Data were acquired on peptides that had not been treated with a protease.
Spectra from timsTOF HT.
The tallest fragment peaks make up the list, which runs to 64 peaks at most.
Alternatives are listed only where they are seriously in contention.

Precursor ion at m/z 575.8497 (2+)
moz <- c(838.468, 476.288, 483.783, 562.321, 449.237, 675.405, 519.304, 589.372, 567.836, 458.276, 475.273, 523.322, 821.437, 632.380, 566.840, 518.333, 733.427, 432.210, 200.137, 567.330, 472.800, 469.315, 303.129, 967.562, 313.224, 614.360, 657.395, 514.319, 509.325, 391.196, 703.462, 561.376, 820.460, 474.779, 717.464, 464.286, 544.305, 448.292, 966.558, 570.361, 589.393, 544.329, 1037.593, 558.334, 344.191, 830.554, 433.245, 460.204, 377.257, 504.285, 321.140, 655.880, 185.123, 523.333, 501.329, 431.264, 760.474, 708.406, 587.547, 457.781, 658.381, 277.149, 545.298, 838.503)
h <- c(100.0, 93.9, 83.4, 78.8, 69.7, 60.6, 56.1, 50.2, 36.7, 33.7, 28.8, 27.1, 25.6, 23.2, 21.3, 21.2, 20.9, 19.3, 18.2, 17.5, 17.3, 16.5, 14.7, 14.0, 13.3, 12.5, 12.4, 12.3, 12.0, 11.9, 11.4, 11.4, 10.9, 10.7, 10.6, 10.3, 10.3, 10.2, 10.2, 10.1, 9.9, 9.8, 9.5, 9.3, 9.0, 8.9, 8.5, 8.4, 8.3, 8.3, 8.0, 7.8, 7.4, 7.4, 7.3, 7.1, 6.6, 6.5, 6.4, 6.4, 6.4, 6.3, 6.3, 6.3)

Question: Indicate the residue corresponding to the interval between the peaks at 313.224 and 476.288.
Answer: Subtraction gives 163.064, which matches the residue mass of tyrosine (Y) (163.063).

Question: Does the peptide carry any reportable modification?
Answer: Negative.

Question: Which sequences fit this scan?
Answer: IAKYILKNTS
Match confidence: 99%

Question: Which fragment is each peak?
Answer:
- 200.137: internal-AK
- 303.129: y3-H2O
- 313.224: b3
- 321.140: y3
- 344.191: internal-KNT
- 432.210: y4-NH3
- 448.292: a4
- 449.237: y4
- 458.276: b4-H2O
- 464.286: b8-NH3²⁺
- 469.315: internal-ILKN
- 472.800: b8²⁺
- 474.779: y8-H2O²⁺
- 475.273: y8-NH3²⁺
- 476.288: b4
- 483.783: y8²⁺
- 514.319: b9-H2O²⁺
- 518.333: internal-KYIL
- 519.304: y9²⁺
- 523.322: b9²⁺
- 544.305: y5-H2O
- 545.298: y5-NH3
- 561.376: a5
- 562.321: y5
- 566.840: prec-H2O²⁺
- 567.330: prec-NH3²⁺
- 589.372: b5
- 657.395: y6-H2O
- 658.381: y6-NH3
- 675.405: y6
- 820.460: y7-H2O
- 821.437: y7-NH3
- 830.554: b7
- 838.468: y7
- 966.558: y8
- 1037.593: y9

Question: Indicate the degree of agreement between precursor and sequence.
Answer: That is an error of +7.9 ppm, since the calculated m/z is 575.8452.

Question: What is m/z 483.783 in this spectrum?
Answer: At m/z 483.783 the ion is y8²⁺, which denotes the last 8 residues (KYILKNTS), charge 2+.

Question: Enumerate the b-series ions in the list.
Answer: b3, b4, b5, b7, b8 and b9.